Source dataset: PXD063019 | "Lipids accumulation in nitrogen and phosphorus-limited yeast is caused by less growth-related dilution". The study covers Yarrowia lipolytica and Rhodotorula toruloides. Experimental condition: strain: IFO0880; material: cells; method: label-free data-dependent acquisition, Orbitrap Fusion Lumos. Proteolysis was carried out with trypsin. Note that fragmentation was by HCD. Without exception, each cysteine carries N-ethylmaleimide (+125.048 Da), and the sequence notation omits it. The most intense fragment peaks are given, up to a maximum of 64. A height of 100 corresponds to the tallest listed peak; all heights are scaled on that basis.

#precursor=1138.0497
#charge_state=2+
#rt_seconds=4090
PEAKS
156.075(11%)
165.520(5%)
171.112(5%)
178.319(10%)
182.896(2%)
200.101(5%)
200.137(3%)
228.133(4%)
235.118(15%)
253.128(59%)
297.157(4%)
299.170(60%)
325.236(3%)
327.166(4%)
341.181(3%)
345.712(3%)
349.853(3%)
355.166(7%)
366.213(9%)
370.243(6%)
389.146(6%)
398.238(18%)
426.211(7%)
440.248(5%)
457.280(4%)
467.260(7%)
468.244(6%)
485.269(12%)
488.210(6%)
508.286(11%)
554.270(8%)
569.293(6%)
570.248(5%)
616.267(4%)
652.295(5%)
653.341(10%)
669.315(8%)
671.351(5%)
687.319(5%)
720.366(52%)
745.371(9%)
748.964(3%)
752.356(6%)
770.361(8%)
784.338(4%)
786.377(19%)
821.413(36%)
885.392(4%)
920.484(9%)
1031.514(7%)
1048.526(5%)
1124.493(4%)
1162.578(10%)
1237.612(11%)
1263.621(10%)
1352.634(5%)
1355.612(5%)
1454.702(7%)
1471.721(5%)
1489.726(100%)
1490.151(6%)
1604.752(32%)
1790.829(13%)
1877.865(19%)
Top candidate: VAQVSWDPETNQVTPDAALPH
Reliability: 99%
Modified residues: none
Mass error: -3.0 ppm
Bond coverage: 16 of 20
Residues the ladder does not order: V1-A2, P8-E9, P15-D16
Peak assignments: 156.08 is y1 | 171.11 is b2 | 200.10 is internal-AQ | 200.14 is internal-QV-CO | 228.13 is internal-QV | 235.12 is y2-H2O | 253.13 is y2 | 299.17 is b3 | 366.21 is y3 | 370.24 is a4 | 389.15 is internal-SWD | 398.24 is b4 | 467.26 is b5-H2O | 468.24 is b5-NH3 | 485.27 is b5 | 488.21 is internal-VSWD | 508.29 is y5 | 570.25 is internal-PETNQ | 653.34 is b6-H2O | 669.32 is internal-PETNQV | 671.35 is b6 | 720.37 is y7 | 745.37 is y14^2 | 786.38 is b7 | 821.41 is y8 | 920.48 is y9 | 1031.51 is y10-NH3 | 1048.53 is y10 | 1162.58 is y11 | 1263.62 is y12 | 1355.61 is b12 | 1454.70 is b13 | 1471.72 is y14-H2O | 1489.73 is y14 | 1604.75 is y15 | 1790.83 is y16 | 1877.87 is y17